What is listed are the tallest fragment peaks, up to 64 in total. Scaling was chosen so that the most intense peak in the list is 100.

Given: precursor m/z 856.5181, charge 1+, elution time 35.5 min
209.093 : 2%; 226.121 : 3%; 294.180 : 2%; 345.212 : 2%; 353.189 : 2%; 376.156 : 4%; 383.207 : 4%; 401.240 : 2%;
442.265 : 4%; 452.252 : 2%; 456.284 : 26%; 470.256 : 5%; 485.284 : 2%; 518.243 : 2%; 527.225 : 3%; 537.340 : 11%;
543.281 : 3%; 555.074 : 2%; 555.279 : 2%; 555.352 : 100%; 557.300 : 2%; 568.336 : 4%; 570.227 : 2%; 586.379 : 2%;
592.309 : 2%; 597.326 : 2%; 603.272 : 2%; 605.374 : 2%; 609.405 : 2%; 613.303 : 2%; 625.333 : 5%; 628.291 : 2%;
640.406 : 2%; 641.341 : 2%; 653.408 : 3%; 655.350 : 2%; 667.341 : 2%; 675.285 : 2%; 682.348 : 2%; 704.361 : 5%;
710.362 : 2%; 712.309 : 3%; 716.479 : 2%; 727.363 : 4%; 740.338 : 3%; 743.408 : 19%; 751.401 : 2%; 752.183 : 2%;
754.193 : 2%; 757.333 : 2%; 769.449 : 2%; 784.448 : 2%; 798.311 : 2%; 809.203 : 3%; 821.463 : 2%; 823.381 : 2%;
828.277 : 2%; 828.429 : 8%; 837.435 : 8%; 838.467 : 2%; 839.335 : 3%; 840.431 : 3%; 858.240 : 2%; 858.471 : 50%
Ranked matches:
* IVDKVPSV 90%
Mods: none
Monoisotopic mass: 855.5066 Da
Mass error: +5.0 ppm
Share of listed intensity explained: 45%
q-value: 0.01
Source protein: Coatomer subunit gamma-1 (COPG1, Q9Y678)
Ions assigned:
209.093 : 2% <unknown>; 226.121 : 3% <unknown>; 294.180 : 2% <unknown>; 345.212 : 2% <unknown>; 353.189 : 2% <unknown>; 376.156 : 4% <unknown>; 383.207 : 4% <unknown>; 401.240 : 2% <y4>;
442.265 : 4% <internal VDKV>; 452.252 : 2% <unknown>; 456.284 : 26% <b4>; 470.256 : 5% <unknown>; 485.284 : 2% <unknown>; 518.243 : 2% <unknown>; 527.225 : 3% <unknown>; 537.340 : 11% <b5-H2O>;
543.281 : 3% <unknown>; 555.074 : 2% <unknown>; 555.279 : 2% <unknown>; 555.352 : 100% <b5>; 557.300 : 2% <unknown>; 568.336 : 4% <unknown>; 570.227 : 2% <unknown>; 586.379 : 2% <unknown>;
592.309 : 2% <unknown>; 597.326 : 2% <unknown>; 603.272 : 2% <unknown>; 605.374 : 2% <unknown>; 609.405 : 2% <unknown>; 613.303 : 2% <unknown>; 625.333 : 5% <unknown>; 628.291 : 2% <unknown>;
640.406 : 2% <unknown>; 641.341 : 2% <unknown>; 653.408 : 3% <unknown>; 655.350 : 2% <unknown>; 667.341 : 2% <unknown>; 675.285 : 2% <unknown>; 682.348 : 2% <unknown>; 704.361 : 5% <unknown>;
710.362 : 2% <unknown>; 712.309 : 3% <unknown>; 716.479 : 2% <unknown>; 727.363 : 4% <unknown>; 740.338 : 3% <unknown>; 743.408 : 19% <y7>; 751.401 : 2% <unknown>; 752.183 : 2% <unknown>;
754.193 : 2% <unknown>; 757.333 : 2% <unknown>; 769.449 : 2% <unknown>; 784.448 : 2% <unknown>; 798.311 : 2% <unknown>; 809.203 : 3% <unknown>; 821.463 : 2% <unknown>; 823.381 : 2% <unknown>;
828.277 : 2% <unknown>; 828.429 : 8% <unknown>; 837.435 : 8% <unknown>; 838.467 : 2% <unknown>; 839.335 : 3% <unknown>; 840.431 : 3% <unknown>; 858.240 : 2% <unknown>; 858.471 : 50% <unknown>

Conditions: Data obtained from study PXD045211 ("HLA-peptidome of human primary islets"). The origin of the sample is Homo sapiens. Recorded for this sample: material: pancreatic islets; clinical group: non-diabetic donor; treatment: none (untreated); extract: HLA class I-bound peptides (W6/32 immunoprecipitation). Prep note: protease digestion skipped. Instrument for these spectra: timsTOF SCP.